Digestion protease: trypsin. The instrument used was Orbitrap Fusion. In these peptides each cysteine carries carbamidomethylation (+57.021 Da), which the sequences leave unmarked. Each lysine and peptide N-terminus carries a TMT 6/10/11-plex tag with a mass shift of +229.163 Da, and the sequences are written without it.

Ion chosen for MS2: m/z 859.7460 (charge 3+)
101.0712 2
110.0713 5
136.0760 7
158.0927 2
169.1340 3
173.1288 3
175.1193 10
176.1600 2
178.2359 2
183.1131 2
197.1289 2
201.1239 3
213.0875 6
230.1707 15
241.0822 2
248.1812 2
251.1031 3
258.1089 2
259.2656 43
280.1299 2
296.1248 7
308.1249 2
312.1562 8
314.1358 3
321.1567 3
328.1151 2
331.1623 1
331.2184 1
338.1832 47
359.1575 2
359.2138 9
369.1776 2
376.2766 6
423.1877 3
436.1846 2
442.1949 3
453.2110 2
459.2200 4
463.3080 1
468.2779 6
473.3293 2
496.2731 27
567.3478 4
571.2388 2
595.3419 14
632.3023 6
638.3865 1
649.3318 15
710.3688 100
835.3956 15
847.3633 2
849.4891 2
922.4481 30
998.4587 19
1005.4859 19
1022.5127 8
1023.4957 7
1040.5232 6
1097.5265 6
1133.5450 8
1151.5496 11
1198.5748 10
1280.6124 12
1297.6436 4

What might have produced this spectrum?
* EHVDPDTQEVTVYGEPVDYR (0.99)

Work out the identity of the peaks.
101.0712: Imm-Q
110.0713: Imm-H
136.0760: Imm-Y
158.0927: y1-NH3+
169.1340: internal PV-CO
173.1288: internal VT-CO
175.1193: y1+
183.1131: internal VT-H2O
197.1289: internal PV
201.1239: internal VT
213.0875: internal DP
230.1707: whole tag
258.1089: internal QE
296.1248: internal PDT-H2O
312.1562: internal VDP
314.1358: internal PDT
321.1567: y2-NH3+
328.1151: internal DPD
331.2184: a1+
338.1832: y2+
359.1575: internal TQE
359.2138: b1+
436.1846: y3-NH3+
442.1949: internal PDTQ
453.2110: y3+
468.2779: a2+
496.2731: b2+
567.3478: a3+
571.2388: internal PDTQE
595.3419: b3+
632.3023: y5-NH3+
649.3318: y5+
710.3688: b4+
835.3956: y7+
922.4481: b6+
998.4587: y8+
1005.4859: b7-H2O+
1023.4957: b7+
1097.5265: y9+
1133.5450: b8-H2O+
1151.5496: b8+
1198.5748: y10+
1297.6436: y11+

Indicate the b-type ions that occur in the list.
b1, b2, b3, b4, b6, b7 and b8.

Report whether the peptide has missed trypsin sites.
There are none.